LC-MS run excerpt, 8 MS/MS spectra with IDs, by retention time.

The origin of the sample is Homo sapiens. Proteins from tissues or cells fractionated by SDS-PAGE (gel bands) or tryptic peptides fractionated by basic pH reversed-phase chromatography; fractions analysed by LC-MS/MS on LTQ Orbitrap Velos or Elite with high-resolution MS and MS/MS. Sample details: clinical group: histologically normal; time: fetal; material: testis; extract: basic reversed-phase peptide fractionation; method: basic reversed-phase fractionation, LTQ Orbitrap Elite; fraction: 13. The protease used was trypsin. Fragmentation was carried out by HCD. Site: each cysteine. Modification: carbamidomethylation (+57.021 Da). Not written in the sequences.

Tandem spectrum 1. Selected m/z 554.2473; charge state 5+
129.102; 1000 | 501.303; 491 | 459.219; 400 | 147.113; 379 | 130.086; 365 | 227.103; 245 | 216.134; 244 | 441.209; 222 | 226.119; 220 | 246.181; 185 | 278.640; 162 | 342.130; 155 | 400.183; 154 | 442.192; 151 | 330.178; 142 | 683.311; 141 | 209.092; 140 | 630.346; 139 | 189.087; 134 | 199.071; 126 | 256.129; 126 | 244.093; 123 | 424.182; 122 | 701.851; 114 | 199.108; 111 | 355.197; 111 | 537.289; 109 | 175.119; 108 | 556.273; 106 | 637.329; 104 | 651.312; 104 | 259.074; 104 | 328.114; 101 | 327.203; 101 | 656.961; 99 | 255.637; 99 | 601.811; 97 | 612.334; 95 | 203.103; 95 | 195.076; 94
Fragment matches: 147.11: y1; 246.18: y2; 501.30: y5; 630.35: y6; 683.31: y12++; 216.13: b2; 330.18: b3; 459.22: b4; 556.27: b5; 278.64: b5++; 129.10: y1-H2O; 130.09: y1-NH3; 612.33: y6-H2O; 651.31: y12-CH4SO++; 199.11: b2-NH3; 441.21: b4-H2O; 442.19: b4-NH3; 209.09: internal-EP-H2O; 227.10: internal-EP; 244.09: internal-NE; 256.13: internal-PSA; 342.13: internal-PED; 355.20: internal-KEP
Possible peptides:
  SKNEPEDTEDKEGCQM[Oxidation]DKEPSAVK	probable
Monoisotopic mass: 2766.1960 Da
Backbone bonds with an ion: 9 of 23
Measured neutral mass: 2766.200 Da
Stretches of unproven order: S1-K2, E6-E12, G13-K18, P20-A22

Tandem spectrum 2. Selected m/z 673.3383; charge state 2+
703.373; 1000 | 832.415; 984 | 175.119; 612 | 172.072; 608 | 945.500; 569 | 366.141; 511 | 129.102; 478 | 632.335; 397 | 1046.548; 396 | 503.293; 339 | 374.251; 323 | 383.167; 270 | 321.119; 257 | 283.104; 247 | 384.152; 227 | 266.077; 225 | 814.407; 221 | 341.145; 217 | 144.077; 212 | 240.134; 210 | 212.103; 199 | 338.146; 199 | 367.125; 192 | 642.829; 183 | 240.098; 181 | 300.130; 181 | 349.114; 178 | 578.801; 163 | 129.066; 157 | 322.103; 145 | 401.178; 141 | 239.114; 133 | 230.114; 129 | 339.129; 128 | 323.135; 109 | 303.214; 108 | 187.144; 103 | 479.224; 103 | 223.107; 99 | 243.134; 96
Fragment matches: 175.12: y1; 303.21: y2; 374.25: y3; 503.29: y4; 632.34: y5; 703.37: y6; 832.42: y7; 945.50: y8; 1046.55: y9; 172.07: b1; 300.13: b2; 401.18: b3; 814.41: y7-H2O; 578.80: y10-H2O++; 283.10: b2-NH3; 383.17: b3-H2O; 384.15: b3-NH3; 144.08: a1; 212.10: internal-QT-H2O; 230.11: internal-QT; 243.13: internal-LE
Possible peptides:
  [Carbamyl]-QQTLEAEEAKR	secure
Monoisotopic mass: 1344.6634 Da
Backbone bonds with an ion: 10 of 10
Measured neutral mass: 1344.662 Da
Stretches of unproven order: none

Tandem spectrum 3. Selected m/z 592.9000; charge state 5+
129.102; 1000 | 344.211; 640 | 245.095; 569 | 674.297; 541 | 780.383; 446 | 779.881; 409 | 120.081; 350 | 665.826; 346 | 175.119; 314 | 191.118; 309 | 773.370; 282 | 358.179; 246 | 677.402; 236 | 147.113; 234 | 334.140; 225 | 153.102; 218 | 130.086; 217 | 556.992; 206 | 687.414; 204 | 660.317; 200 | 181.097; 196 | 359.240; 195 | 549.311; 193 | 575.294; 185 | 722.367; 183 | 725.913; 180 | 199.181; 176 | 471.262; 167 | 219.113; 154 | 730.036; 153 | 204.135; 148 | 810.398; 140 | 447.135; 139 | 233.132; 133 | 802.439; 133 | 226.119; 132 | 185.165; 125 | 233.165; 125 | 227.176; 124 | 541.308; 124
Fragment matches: 147.11: y1; 204.14: y2; 687.41: y6; 344.21: y6++; 802.44: y7; 660.32: y11++; 730.04: y19+++; 674.30: b6; 773.37: b7; 129.10: y1-H2O; 130.09: y1-NH3; 358.18: internal-PM[Oxidation]I; 447.14: internal-DTDD; 471.26: internal-PM[Oxidation]IL
Possible peptides:
  VKDTDDVPM[Oxidation]ILVGNKCDLEDERVVGK	probable
Monoisotopic mass: 2959.4631 Da
Backbone bonds with an ion: 7 of 25
Measured neutral mass: 2959.464 Da
Stretches of unproven order: V1-D6, P8-K15, C16-E19, E21-V24

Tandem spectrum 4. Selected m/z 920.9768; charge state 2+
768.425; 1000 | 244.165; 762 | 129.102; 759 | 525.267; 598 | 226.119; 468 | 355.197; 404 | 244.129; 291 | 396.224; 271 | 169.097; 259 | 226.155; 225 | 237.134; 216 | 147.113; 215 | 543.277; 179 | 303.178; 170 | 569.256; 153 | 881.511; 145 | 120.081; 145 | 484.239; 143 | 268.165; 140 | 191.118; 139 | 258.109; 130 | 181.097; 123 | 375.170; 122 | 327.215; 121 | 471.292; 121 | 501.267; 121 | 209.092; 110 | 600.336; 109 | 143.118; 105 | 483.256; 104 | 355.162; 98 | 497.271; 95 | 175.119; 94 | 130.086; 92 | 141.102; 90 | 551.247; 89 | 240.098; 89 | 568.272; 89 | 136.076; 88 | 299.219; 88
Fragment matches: 147.11: y1; 244.17: y2; 501.27: y4; 600.34: y5; 768.43: y7; 881.51: y8; 129.10: y1-H2O; 130.09: y1-NH3; 226.16: y2-H2O; 355.20: y3-H2O; 483.26: y4-H2O; 484.24: y4-NH3; 568.27: b5-H2O; 569.26: b5-NH3; 268.17: internal-PAV; 355.16: internal-QEP; 375.17: internal-TCL; 396.22: internal-PAVQ; 525.27: internal-PAVQE
Possible peptides:
  [Carbamyl]-GLDKETCLIPAVQEPK	probable
Monoisotopic mass: 1839.9400 Da
Backbone bonds with an ion: 6 of 15
Measured neutral mass: 1839.939 Da
Stretches of unproven order: G1-L8, P10-A11, Q13-E14

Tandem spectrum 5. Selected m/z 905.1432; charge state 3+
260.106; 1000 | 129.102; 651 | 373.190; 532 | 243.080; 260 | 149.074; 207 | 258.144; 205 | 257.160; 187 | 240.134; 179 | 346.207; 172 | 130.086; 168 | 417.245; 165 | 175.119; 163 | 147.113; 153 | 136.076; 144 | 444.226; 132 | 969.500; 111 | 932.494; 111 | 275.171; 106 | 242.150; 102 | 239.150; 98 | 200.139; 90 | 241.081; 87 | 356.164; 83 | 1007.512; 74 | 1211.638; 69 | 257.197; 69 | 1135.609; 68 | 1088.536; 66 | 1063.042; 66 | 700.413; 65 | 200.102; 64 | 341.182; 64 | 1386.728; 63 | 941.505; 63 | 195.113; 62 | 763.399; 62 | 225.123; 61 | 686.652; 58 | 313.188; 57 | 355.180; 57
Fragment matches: 147.11: y1; 275.17: y2; 346.21: y3; 417.25: y4; 1007.51: y18++; 1135.61: y20++; 260.11: b2; 373.19: b3; 444.23: b4; 700.41: b6; 129.10: y1-H2O; 130.09: y1-NH3; 257.16: y2-H2O; 258.14: y2-NH3; 1063.04: y19-NH3++; 243.08: b2-NH3; 355.18: b3-H2O; 356.16: b3-NH3; 200.10: internal-QA; 200.14: internal-AK; 242.15: internal-QL; 257.20: internal-KK; 313.19: internal-QLA
Possible peptides:
  MQLAKKEEELQAALARVEEEAAQK	probable
Monoisotopic mass: 2712.4116 Da
Backbone bonds with an ion: 8 of 23
Measured neutral mass: 2712.408 Da
Stretches of unproven order: M1-Q2, E7-E20

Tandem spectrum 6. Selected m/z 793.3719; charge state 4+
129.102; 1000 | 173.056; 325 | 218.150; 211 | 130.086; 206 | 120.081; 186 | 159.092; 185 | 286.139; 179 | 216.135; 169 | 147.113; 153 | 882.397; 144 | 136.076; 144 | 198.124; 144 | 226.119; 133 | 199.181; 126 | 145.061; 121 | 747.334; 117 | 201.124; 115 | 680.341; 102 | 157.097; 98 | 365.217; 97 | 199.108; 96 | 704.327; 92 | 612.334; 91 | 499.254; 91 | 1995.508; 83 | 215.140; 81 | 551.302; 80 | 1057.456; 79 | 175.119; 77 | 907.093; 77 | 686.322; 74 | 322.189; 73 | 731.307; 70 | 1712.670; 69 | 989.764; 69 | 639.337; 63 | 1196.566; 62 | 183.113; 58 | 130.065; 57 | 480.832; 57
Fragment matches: 147.11: y1; 218.15: y2; 365.22: y3; 183.11: y3++; 551.30: y4; 680.34: y5; 882.40: y7; 1196.57: y10; 173.06: b1; 286.14: b2; 747.33: b6; 129.10: y1-H2O; 130.09: y1-NH3; 201.12: y2-NH3; 145.06: a1; 198.12: internal-SK-H2O; 216.14: internal-SK; 499.25: internal-PEGSK; 612.33: internal-PEGSKL; 120.08: F immonium; 159.09: W immonium
Possible peptides:
  [Carbamyl]-ELSKMDPEGSKLLDDAMAADKSDEWFAK	probable
Monoisotopic mass: 3169.4584 Da
Backbone bonds with an ion: 10 of 27
Measured neutral mass: 3169.458 Da
Stretches of unproven order: S3-D6, P7-A18, A19-K21, S22-D23

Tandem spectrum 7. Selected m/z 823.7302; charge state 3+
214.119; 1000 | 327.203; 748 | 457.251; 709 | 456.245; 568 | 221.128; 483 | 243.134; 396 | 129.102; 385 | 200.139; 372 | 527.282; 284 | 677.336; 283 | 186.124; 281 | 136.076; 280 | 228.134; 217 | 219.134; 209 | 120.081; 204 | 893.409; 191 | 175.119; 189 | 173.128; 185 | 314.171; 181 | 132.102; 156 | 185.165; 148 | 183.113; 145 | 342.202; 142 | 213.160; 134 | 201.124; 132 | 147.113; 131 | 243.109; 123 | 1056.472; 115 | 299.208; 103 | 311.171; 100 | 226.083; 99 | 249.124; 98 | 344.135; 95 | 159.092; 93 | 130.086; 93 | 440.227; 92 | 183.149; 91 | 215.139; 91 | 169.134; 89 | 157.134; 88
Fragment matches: 175.12: y1; 457.25: y4; 677.34: y6; 893.41: y8; 1056.47: y9; 214.12: b2; 327.20: b3; 456.25: b4; 527.28: b5; 440.23: y4-NH3; 186.12: a2; 299.21: a3; 185.17: internal-VL-CO; 200.14: internal-LN-CO; 213.16: internal-VL; 215.14: internal-LE-CO; 228.13: internal-LN; 243.13: internal-LE; 314.17: internal-LEA; 342.20: internal-VLE; 136.08: Y immonium
Possible peptides:
  [Carbamyl]-AVLEALGSCLNNKYSEGYPGQR	probable
Monoisotopic mass: 2468.1754 Da
Backbone bonds with an ion: 9 of 21
Measured neutral mass: 2468.169 Da
Stretches of unproven order: A1-V2, L6-K13, S15-E16, G17-Y18, P19-Q21

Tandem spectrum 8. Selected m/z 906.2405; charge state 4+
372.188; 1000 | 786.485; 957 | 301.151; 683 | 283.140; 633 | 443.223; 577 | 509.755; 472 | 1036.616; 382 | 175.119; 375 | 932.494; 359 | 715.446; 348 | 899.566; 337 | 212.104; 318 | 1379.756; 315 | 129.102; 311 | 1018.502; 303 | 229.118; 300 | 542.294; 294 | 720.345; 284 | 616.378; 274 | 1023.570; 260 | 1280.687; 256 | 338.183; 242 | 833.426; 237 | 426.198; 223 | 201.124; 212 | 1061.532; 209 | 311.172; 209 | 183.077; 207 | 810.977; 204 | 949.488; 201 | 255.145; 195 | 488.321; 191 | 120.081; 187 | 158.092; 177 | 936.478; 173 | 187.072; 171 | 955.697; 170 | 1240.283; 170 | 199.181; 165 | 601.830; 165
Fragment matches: 175.12: y1; 488.32: y4; 616.38: y5; 715.45: y6; 786.49: y7; 899.57: y8; 1036.62: y9; 1280.69: y11; 1379.76: y12; 810.98: y14++; 1023.57: y18++; 301.15: b3; 372.19: b4; 443.22: b5; 542.29: b6; 949.49: b10; 158.09: y1-NH3; 283.14: b3-H2O; 1018.50: b11-H2O; 509.76: b11-H2O++; 201.12: internal-SL; 212.10: internal-PN; 229.12: internal-VE; 311.17: internal-PNV; 426.20: internal-EAQP
Possible peptides:
  [Carbamyl]-GSLAAVAHAQSLVEAQPNVDKLVEDHLAVQSLIR	probable
Monoisotopic mass: 3620.9275 Da
Backbone bonds with an ion: 16 of 33
Measured neutral mass: 3620.933 Da
Stretches of unproven order: G1-L3, A7-Q10, S11-Q16, P17-D20, K21-L22, E24-D25, S31-I33